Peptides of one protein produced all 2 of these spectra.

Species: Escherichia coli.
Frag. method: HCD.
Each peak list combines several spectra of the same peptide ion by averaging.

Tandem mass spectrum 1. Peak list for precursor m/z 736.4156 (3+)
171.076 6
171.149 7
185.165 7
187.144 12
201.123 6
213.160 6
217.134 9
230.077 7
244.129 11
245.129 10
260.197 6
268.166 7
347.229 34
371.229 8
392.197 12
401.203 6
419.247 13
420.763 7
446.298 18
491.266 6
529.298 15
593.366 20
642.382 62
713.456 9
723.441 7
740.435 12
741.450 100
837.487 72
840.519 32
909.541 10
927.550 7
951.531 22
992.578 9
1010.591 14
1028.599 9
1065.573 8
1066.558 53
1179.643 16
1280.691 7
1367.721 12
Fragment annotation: y2 +LK = 260.197; y3 +S = 347.229; y4 +V = 446.298; y5 +F = 593.366; y6 +F = 740.435; y7 +P = 837.487; y7++ = 419.247; y8 +N = 951.531; y9 +N(+0.98) = 1066.558; y10 +L = 1179.643; y11 +T = 1280.691; y12 +S = 1367.721; b2 +KD = 244.129; b5 +TIA = 529.298; b6 +L = 642.382; b7 +V = 741.450; b7++ = 371.229; b8 +V = 840.519; b8++ = 420.763; b9 +S = 927.550; b10 +T = 1028.599; b7-H2O = 723.441; b9-H2O = 909.541; b10-H2O = 1010.591; a7 = 713.456; int(LV-CO) = 185.165; int(SL) = 201.123; int(LV) = 213.160; int(PF-CO) = 217.134; int(N(+0.98)N) = 230.077; int(PF) = 245.129; int(PFF) = 392.197; int(DTIA) = 401.203; int(PFFV) = 491.266
Shortlist: {"KDTIALVVSTLN(+0.98)NPFFVSLK": "95%"}

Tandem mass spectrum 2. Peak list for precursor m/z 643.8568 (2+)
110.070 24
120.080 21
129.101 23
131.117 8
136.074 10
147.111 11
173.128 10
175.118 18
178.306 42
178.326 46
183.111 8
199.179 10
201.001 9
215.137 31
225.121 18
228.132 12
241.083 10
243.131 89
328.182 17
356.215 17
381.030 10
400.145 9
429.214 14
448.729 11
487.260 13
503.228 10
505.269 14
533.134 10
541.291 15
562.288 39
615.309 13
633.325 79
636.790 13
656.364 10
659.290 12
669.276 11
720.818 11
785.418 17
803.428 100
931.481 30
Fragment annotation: y1 +R = 175.118; y5 = 505.269; y6 +G = 562.288; y7 +A = 633.325; y9 +GI = 803.428; y10 +Q = 931.481; b2 +IE = 243.131; b3 +L = 356.215; b5 +QG = 541.291; y5-H2O = 487.260; y7-H2O = 615.309; y9-H2O = 785.418; b2-H2O = 225.121; a2 = 215.137
Shortlist: {"IELQGIAGTSAAR": "99%"}

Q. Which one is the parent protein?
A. Ribose import binding protein RbsB (rbsB, P02925).

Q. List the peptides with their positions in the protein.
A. KDTIALVVSTLNNPFFVSLK (26-45), IELQGIAGTSAAR (152-164).

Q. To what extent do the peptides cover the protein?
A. Of 296 residues, they cover 33 (11%).